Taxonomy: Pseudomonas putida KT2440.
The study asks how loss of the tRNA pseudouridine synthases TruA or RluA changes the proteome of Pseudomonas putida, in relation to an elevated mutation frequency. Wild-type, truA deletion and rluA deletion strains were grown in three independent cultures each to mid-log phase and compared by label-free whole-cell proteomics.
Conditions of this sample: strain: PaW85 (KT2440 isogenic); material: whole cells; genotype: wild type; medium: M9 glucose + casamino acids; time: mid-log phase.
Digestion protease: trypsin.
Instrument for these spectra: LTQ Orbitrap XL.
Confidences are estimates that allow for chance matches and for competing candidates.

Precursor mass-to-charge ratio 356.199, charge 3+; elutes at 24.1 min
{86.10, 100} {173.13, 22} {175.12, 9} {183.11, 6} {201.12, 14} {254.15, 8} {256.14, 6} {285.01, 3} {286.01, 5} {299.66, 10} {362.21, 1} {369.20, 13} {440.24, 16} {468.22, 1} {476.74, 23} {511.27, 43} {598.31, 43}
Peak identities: 175.12 is y1 +R; 440.24 is y3 +QH; 511.27 is y4 +A; 256.14 is y4^2; 86.10 is immonium L/I
Sequence: NATRLAQHR (0.85)
Modifications: none | Intensity explained: 54% | Bonds covered: 3 of 8 | Neutral mass: 1065.575 Da | Residues whose order the peaks leave open: N1-L5, Q7-H8